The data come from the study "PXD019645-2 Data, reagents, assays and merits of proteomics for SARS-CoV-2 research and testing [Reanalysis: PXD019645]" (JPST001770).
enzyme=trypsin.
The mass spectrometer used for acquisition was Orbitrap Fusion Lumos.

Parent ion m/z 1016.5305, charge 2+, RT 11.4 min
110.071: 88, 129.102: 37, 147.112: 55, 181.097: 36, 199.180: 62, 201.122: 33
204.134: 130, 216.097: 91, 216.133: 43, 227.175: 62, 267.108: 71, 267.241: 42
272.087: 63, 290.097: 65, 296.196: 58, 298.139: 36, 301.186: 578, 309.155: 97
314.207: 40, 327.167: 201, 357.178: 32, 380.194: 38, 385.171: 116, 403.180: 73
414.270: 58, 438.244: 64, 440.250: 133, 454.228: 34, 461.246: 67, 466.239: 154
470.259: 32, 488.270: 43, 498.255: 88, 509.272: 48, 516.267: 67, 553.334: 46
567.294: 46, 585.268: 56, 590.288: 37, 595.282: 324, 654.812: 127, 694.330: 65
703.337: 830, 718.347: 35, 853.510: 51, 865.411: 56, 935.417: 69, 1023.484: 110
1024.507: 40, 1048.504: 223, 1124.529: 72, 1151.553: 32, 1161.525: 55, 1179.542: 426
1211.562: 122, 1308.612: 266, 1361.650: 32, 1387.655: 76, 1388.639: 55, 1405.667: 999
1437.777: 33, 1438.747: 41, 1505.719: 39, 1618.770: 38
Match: SQIHEPENLMPTQIIPGK (near certain)
Modified residues: none
Elemental formula: C89H146N24O28S
Intensity explained: 43%
Backbone bonds with an ion: 10 of 17
Measured neutral mass: 2031.046 Da
Residues whose order the peaks leave open: S1-Q2, I3-H4, P6-N8, P11-I14
Annotated peaks: 110.071 = H immonium, 129.102 = y1-H2O+, 147.112 = y1+, 204.134 = y2+, 216.097 = b2+, 301.186 = y3+, 309.155 = internal PTQ-H2O, 327.167 = internal PTQ, 357.178 = internal ENL, 380.194 = internal IHE, 414.270 = y4+, 438.244 = a4+, 440.250 = internal PTQI, 454.228 = internal PENL, 466.239 = b4+, 553.334 = internal PTQII, 585.268 = internal PENLM, 595.282 = b5+, 853.510 = y8+, 935.417 = b8+, 1048.504 = b9+, 1151.553 = a10+, 1161.525 = b10-H2O+, 1179.542 = b10+, 1437.777 = y13+, 1618.770 = b14+